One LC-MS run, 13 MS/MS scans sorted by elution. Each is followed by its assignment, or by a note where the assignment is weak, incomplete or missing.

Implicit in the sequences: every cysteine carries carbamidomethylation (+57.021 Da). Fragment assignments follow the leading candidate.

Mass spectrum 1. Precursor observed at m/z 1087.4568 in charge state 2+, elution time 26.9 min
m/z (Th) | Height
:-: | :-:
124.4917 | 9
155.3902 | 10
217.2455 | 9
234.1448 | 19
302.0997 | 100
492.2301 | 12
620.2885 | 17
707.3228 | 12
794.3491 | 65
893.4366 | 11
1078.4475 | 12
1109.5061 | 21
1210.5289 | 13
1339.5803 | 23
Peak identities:
234.1448: y_2+
492.2301: y_4+
620.2885: y_5+
707.3228: y_6+
794.3491: y_7+
893.4366: y_8+
1109.5061: y_10+
1210.5289: y_11+
1339.5803: y_12+
1078.4475: p-NH3++
Candidates, best first: {"STGSGDGGSQETSEVSSQEESK isolated at M+1": 0.90}
PTMs: none; Matched intensity: 62%

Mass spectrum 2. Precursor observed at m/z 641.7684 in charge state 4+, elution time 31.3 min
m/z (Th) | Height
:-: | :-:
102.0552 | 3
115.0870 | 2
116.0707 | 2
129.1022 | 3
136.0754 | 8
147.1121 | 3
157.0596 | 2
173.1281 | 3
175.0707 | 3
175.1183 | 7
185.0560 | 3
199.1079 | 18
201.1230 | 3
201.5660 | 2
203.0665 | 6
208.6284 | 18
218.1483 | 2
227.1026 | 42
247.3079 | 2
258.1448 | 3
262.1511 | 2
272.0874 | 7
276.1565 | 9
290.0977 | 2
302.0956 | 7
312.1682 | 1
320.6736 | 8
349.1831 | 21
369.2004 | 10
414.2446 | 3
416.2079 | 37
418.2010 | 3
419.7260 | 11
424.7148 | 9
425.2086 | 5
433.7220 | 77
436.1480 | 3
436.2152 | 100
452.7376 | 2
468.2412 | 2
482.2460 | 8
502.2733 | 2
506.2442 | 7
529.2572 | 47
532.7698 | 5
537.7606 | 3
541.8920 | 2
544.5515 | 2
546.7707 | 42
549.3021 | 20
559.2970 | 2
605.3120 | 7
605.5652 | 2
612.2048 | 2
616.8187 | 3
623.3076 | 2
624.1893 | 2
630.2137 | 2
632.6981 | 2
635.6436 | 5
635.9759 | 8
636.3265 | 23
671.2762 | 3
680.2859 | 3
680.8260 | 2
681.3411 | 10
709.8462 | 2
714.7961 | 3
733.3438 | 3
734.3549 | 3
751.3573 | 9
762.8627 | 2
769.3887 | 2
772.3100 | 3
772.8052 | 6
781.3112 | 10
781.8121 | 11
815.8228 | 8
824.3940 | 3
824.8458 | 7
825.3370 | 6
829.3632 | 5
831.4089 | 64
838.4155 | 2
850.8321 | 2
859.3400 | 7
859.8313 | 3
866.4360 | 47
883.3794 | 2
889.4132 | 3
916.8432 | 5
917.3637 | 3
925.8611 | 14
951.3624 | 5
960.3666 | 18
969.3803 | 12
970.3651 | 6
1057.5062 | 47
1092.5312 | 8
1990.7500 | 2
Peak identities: none made
Candidates, best first: none found

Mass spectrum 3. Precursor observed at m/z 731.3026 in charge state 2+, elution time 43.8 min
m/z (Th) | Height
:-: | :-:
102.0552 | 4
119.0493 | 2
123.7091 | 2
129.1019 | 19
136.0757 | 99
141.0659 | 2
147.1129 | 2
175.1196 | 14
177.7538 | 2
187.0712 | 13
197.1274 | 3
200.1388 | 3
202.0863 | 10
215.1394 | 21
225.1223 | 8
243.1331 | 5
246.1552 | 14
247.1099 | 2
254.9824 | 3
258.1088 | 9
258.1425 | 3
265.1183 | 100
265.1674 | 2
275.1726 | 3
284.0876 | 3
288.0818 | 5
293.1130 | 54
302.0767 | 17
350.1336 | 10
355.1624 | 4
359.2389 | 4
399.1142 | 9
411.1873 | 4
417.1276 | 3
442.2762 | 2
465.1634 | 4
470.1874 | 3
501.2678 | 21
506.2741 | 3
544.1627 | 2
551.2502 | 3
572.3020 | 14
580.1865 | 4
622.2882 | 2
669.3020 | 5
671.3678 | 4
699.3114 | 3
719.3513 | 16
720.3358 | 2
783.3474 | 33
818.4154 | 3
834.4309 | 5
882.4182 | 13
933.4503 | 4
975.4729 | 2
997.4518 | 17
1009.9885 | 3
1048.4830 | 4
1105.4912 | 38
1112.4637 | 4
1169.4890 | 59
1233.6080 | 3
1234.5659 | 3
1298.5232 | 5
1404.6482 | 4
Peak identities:
175.1196: y_1+
246.1552: y_2+
359.2389: y_3+
506.2741: y_4+
669.3020: y_5+
783.3474: y_6+
882.4182: y_7+
997.4518: y_8+
1112.4637: y_9+
1169.4890: y_10+
1298.5232: y_11+
293.1130: b_2+
350.1336: b_3+
465.1634: b_4+
580.1865: b_5+
442.2762: y_4-CH4SO+
719.3513: y_6-CH4SO+
818.4154: y_7-CH4SO+
1105.4912: y_10-CH4SO+
265.1183: a_2+
187.0712: internal EG
288.0818: internal GDD
102.0552: imm E
136.0757: imm Y
Candidates, best first: {"YEGDDVNM[+31.9898]M[+15.9949]LAR": 0.90}
PTMs: dioxidation on M8 and oxidation on M9; Matched intensity: 70%

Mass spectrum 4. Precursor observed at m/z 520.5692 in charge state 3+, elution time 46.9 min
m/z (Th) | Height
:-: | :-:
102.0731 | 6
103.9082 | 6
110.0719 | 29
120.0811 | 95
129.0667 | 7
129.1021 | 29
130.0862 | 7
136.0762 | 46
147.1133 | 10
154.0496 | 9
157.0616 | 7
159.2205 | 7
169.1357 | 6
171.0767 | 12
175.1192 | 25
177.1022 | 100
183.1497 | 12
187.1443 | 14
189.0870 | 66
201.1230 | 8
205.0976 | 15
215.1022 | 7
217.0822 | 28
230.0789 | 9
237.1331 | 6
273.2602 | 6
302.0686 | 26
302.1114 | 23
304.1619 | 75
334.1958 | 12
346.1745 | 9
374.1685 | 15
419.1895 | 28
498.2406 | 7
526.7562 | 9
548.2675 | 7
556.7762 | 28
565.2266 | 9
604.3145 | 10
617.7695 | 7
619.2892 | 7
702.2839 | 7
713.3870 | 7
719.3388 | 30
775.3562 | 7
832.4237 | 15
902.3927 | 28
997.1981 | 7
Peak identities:
175.1192: y_1+
304.1619: y_2+
419.1895: y_3+
719.3388: y_6+
832.4237: y_7+
498.2406: y_8++
526.7562: y_9++
205.0976: b_2+
565.2266: b_6+
177.1022: a_2+
189.0870: internal SE-CO
217.0822: internal SE
120.0811: imm F
136.0762: imm Y
Candidates, best first: {"GFSSEGYIDGKN[+0.9840]ER": 0.99}
PTMs: deamidation on N12; Matched intensity: 58%

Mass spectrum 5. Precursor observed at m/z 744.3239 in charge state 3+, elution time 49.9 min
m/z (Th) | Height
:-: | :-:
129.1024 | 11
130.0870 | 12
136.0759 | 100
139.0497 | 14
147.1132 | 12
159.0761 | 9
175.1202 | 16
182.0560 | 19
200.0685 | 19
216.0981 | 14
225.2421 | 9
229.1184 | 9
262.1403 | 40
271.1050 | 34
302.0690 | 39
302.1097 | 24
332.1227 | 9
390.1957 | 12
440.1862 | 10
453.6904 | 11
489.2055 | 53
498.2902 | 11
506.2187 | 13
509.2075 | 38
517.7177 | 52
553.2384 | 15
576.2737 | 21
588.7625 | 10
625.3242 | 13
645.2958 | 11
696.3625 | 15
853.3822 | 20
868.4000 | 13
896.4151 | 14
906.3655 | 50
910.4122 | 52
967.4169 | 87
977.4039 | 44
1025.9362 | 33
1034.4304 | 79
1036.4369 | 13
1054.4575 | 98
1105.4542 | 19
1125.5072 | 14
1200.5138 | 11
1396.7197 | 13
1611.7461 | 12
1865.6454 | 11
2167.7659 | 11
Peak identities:
147.1132: y_1+
262.1403: y_2+
390.1957: y_3+
576.2737: y_4+
853.3822: y_7+
910.4122: y_8+
967.4169: y_9+
1054.4575: y_10+
1125.5072: y_11+
906.3655: b_7+
453.6904: b_7++
977.4039: b_8+
489.2055: b_8++
1034.4304: b_9+
517.7177: b_9++
1105.4542: b_10+
553.2384: b_10++
588.7625: b_11++
129.1024: y_1-H2O+
130.0870: y_1-NH3+
1036.4369: y_10-H2O+
509.2075: b_9-NH3++
159.0761: internal AS
216.0981: internal ASG
136.0759: imm Y
Candidates, best first: {"RDNNQDYAGAASGGGGYWQDK isolated at M+1": 0.99}
PTMs: none; Matched intensity: 70%

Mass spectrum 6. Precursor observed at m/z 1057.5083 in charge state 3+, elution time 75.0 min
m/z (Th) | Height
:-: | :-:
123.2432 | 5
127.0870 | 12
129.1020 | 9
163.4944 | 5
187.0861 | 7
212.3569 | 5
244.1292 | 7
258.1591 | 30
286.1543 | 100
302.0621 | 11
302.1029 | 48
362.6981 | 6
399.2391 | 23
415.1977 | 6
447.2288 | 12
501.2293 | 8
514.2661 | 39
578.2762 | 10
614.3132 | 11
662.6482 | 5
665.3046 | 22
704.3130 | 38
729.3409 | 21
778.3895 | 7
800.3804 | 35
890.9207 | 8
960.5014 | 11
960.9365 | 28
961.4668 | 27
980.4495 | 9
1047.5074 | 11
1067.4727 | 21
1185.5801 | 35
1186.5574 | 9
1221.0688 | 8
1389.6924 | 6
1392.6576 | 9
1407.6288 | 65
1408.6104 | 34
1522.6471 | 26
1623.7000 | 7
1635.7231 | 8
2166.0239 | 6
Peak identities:
1047.5074: y_9+
1389.6924: y_12+
1185.5801: y_22++
1392.6576: y_26++
501.2293: b_5+
614.3132: b_6+
729.3409: b_7+
800.3804: b_8+
890.9207: b_18++
286.1543: y_2-H2O+
Candidates, best first: {"AADKDLDAPPGFDSGSHVQTLNVLENSSER isolated at M+1": 0.60, "anything else": 0.40}

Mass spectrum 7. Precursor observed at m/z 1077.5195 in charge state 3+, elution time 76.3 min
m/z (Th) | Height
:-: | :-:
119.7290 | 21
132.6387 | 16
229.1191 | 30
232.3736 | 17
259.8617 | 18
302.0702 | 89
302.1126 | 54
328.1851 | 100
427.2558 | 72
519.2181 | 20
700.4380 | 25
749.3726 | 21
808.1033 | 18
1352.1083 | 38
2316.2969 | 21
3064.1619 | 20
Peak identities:
1352.1083: y_26++
229.1191: b_2+
328.1851: b_3+
427.2558: b_4+
Candidates, best first: {"DLVVVGVSSDVGTQSYESDNENGKPTADFAK isolated at M+2": 0.60, "anything else": 0.40}

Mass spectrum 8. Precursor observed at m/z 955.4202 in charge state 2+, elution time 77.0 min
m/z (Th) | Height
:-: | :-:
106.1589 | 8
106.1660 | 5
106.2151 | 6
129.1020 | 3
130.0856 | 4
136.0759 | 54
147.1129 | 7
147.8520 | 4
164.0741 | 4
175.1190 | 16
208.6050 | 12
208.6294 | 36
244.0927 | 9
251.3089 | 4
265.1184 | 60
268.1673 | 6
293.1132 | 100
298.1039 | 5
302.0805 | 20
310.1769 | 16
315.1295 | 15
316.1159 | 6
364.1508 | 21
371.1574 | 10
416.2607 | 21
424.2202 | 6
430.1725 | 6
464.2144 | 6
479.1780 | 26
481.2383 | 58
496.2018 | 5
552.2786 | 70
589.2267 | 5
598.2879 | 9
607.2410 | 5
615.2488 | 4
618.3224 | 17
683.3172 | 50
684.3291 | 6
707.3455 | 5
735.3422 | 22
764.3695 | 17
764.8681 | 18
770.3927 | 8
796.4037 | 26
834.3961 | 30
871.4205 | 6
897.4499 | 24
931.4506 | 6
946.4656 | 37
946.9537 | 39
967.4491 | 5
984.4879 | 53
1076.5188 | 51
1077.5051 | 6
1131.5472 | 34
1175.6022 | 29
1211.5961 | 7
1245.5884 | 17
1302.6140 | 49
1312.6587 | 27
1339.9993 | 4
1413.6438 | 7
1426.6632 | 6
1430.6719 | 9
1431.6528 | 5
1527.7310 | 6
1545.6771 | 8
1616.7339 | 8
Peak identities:
147.1129: y_1+
310.1769: y_2+
424.2202: y_3+
481.2383: y_4+
552.2786: y_5+
683.3172: y_6+
796.4037: y_7+
897.4499: y_8+
984.4879: y_9+
1131.5472: y_10+
1245.5884: y_11+
1302.6140: y_12+
1430.6719: y_13+
1616.7339: y_15+
293.1132: b_2+
364.1508: b_3+
479.1780: b_4+
607.2410: b_5+
129.1020: y_1-H2O+
130.0856: y_1-NH3+
464.2144: y_4-NH3+
967.4491: y_9-NH3+
1413.6438: y_13-NH3+
589.2267: b_5-H2O+
265.1184: a_2+
244.0927: internal DQ
298.1039: internal EAD-H2O
315.1295: internal ADQ
316.1159: internal EAD
136.0759: imm Y
Candidates, best first: {"YEADQGNFSTLMAGNYK isolated at M+1": 0.90}
PTMs: none; Matched intensity: 59%

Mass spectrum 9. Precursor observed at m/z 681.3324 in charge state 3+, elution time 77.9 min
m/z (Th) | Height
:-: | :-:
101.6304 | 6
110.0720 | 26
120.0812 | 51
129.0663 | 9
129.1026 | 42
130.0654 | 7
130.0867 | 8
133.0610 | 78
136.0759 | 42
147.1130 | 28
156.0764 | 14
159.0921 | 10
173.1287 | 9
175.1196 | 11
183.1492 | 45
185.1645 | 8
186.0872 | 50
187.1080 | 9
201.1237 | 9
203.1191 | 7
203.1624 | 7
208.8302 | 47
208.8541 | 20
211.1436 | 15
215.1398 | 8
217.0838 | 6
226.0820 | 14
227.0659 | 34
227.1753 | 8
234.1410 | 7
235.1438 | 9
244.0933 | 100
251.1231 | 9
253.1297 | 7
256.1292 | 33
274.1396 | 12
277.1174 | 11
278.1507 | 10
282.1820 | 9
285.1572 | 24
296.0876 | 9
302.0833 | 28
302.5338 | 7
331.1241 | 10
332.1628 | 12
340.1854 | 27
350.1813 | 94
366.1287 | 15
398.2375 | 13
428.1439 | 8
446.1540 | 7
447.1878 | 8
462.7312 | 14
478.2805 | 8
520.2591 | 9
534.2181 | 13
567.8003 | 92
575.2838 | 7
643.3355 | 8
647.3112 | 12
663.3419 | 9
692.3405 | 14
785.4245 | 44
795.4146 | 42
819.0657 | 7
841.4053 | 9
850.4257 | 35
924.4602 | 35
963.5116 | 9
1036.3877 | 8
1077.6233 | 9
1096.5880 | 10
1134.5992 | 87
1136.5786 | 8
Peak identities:
156.0764: y_1+
253.1297: y_2+
350.1813: y_3+
478.2805: y_4+
795.4146: y_7+
924.4602: y_8+
462.7312: y_8++
1134.5992: y_10+
567.8003: y_10++
244.0933: b_2+
331.1241: b_3+
446.1540: b_4+
226.0820: b_2-H2O+
227.0659: b_2-NH3+
428.1439: b_4-H2O+
173.1287: internal SI-CO
183.1492: internal IP-CO
187.1080: internal VS
201.1237: internal SI
211.1436: internal IP
340.1854: internal PIE
366.1287: internal SDY
447.1878: internal EGPY
110.0720: imm H
136.0759: imm Y
Candidates, best first: {"DQSDYVSIPIEGPYKPPH": 0.99}
PTMs: none; Matched intensity: 49%

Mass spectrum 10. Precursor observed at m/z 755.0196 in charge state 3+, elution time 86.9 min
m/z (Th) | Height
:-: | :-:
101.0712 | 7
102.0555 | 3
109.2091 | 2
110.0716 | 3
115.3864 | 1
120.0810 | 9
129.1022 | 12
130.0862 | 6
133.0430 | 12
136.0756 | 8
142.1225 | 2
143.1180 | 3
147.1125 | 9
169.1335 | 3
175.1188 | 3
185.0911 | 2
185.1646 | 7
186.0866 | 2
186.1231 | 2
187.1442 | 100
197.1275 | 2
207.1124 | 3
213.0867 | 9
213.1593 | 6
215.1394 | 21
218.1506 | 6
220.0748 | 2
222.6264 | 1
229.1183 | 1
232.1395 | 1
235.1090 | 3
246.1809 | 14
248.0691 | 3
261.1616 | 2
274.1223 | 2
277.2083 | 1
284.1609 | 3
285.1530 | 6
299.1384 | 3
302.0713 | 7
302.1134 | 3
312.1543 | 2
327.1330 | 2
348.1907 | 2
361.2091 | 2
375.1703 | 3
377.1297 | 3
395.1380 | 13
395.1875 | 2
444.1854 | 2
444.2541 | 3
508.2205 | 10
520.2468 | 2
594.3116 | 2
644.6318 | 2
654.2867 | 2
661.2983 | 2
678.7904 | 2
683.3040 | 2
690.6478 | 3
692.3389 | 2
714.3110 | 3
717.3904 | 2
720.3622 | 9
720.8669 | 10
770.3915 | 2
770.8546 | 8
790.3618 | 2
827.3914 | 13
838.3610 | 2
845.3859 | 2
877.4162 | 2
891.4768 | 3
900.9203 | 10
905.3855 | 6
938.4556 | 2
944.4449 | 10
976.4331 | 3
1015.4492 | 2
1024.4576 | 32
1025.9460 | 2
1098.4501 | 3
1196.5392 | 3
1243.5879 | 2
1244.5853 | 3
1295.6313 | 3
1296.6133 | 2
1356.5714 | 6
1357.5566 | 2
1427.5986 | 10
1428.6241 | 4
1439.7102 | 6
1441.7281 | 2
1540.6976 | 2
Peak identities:
147.1125: y_1+
246.1809: y_2+
361.2091: y_3+
790.3618: y_7+
905.3855: y_8+
1196.5392: y_10+
1356.5714: y_11+
678.7904: y_11++
1427.5986: y_12+
714.3110: y_12++
1540.6976: y_13+
770.8546: y_13++
827.3914: y_14++
900.9203: y_15++
944.4449: y_16++
1024.4576: y_17++
683.3040: y_17+++
215.1394: b_2+
375.1703: b_3+
129.1022: y_1-H2O+
130.0862: y_1-NH3+
197.1275: b_2-H2O+
444.1854: b_4-H2O+
187.1442: a_2+
207.1124: internal SF-CO
220.0748: internal CS-CO
235.1090: internal SF
248.0691: internal CS
261.1616: internal FL
274.1223: internal IC
348.1907: internal SFL
377.1297: internal CSF-H2O
395.1380: internal CSF
508.2205: internal ICSF
102.0555: imm E
120.0810: imm F
133.0430: imm C(cam)
136.0756: imm Y
Candidates, best first: {"TICSFLIACYKDEGNEDVK isolated at M+1": 0.99}
PTMs: only the fixed ones; Matched intensity: 67%

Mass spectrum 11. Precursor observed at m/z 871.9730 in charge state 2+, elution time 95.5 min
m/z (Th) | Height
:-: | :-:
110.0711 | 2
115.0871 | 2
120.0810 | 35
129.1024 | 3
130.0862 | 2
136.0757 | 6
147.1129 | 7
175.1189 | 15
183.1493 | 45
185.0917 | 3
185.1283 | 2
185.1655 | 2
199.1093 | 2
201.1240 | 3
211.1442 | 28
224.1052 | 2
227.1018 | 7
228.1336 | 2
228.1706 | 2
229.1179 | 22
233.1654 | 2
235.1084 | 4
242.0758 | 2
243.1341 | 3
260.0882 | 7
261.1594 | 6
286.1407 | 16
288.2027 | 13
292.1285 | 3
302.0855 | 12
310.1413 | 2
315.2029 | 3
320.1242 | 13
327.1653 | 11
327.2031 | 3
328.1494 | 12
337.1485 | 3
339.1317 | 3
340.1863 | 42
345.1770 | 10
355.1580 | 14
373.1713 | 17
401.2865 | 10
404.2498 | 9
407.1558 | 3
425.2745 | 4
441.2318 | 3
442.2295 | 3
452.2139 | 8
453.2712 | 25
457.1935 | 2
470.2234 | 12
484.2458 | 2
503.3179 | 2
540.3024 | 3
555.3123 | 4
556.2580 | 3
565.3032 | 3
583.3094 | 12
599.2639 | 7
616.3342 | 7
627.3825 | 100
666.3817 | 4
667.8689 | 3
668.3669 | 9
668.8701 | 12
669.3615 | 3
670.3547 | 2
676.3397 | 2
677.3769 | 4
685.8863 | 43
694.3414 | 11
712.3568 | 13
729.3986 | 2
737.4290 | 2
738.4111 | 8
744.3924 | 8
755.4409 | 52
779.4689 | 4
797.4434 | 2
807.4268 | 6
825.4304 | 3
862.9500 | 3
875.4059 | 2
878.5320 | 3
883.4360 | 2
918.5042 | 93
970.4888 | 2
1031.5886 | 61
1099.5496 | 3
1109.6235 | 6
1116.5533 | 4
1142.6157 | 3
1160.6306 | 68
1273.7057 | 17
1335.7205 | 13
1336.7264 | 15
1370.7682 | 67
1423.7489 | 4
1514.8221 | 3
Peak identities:
175.1189: y_1+
288.2027: y_2+
401.2865: y_3+
627.3825: y_5+
755.4409: y_6+
918.5042: y_7+
1031.5886: y_8+
1160.6306: y_9+
1273.7057: y_10+
1370.7682: y_11+
685.8863: y_11++
729.3986: y_12++
1514.8221: y_13+
229.1179: b_2+
286.1407: b_3+
373.1713: b_4+
470.2234: b_5+
583.3094: b_6+
712.3568: b_7+
825.4304: b_8+
1116.5533: b_10+
737.4290: y_6-H2O+
738.4111: y_6-NH3+
1142.6157: y_9-H2O+
677.3769: y_11-NH3++
355.1580: b_4-H2O+
452.2139: b_5-H2O+
565.3032: b_6-H2O+
694.3414: b_7-H2O+
807.4268: b_8-H2O+
970.4888: b_9-H2O+
201.1240: a_2+
345.1770: a_4+
442.2295: a_5+
555.3123: a_6+
797.4434: a_8+
183.1493: internal PI-CO
185.0917: internal SP
199.1093: internal PE-CO
211.1442: internal PI
227.1018: internal PE
242.0758: internal N[+0.9840]GS-H2O
243.1341: internal IE
260.0882: internal N[+0.9840]GS
292.1285: internal YQ
340.1863: internal PIE
453.2712: internal PIEL
616.3342: internal PIELY
744.3924: internal PIELYQ
136.0757: imm Y
Candidates, best first: {"LN[+0.9840]GSPIELYQPEILR": 0.99}
PTMs: deamidation on N2; Matched intensity: 78%; Source protein: Small ribosomal subunit protein uS9y (RPS16B, Q9M8X9)

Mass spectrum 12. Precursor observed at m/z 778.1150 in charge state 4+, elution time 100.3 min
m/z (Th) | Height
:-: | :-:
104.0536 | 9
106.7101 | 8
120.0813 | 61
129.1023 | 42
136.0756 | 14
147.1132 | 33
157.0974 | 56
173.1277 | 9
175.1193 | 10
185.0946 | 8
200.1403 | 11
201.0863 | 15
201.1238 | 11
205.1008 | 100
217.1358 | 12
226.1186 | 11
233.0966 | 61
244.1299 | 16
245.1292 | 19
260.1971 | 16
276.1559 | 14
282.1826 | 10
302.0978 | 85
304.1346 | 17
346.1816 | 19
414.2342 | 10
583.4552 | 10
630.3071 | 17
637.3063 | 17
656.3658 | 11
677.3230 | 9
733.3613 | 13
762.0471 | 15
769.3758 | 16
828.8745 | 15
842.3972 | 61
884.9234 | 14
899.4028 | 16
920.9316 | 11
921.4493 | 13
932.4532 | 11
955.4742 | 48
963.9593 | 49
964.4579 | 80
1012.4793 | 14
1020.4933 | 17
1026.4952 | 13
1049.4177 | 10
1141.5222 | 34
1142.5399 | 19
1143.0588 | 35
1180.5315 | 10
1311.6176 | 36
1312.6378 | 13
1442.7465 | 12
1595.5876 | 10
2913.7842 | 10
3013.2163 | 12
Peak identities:
175.1193: y_1+
346.1816: y_3+
630.3071: y_5+
842.3972: y_7+
955.4742: y_8+
884.9234: y_15++
963.9593: y_17++
1020.4933: y_18++
1142.5399: y_20++
762.0471: y_20+++
233.0966: b_2+
304.1346: b_3+
1180.5315: b_11+
1049.4177: b_10-H2O+
205.1008: a_2+
104.0536: imm M
120.0813: imm F
964.4579: y_17++ iso1
Candidates, best first: {"TMAEDTSSPFISALTSDM[+15.9949]HILPDFHGNR isolated at M+3": 0.90}
PTMs: oxidation on M18; Matched intensity: 46%

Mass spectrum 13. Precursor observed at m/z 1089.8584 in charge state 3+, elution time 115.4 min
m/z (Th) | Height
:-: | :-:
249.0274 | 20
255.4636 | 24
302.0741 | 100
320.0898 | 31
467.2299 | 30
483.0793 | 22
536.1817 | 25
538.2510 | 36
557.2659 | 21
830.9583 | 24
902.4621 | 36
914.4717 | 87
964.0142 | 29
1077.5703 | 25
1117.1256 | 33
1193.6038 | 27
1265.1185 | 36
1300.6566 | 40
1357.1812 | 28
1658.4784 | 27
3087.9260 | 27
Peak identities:
914.4717: y_15++
964.0142: y_16++
1077.5703: y_18++
1265.1185: y_21++
1300.6566: y_22++
1357.1812: y_23++
320.0898: b_3+
536.1817: b_5-H2O+
Candidates, best first: {"DGM[+15.9949]SFLASCQNLVPRPWVIDDLENFQAK isolated at M+1": 0.90}
PTMs: oxidation on M3; Matched intensity: 41%

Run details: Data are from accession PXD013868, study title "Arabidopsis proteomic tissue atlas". Source species: Arabidopsis thaliana. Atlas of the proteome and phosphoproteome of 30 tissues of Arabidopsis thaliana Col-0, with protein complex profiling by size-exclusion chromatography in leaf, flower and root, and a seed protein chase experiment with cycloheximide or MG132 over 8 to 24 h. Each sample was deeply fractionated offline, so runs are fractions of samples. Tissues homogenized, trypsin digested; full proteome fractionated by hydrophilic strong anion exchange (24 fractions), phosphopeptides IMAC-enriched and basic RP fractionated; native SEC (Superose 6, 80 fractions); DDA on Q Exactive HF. The sample: strain: Columbia-0; genotype: wild type. Proteins were digested with trypsin. MS2 spectra: HCD, acquired on Q Exactive HF.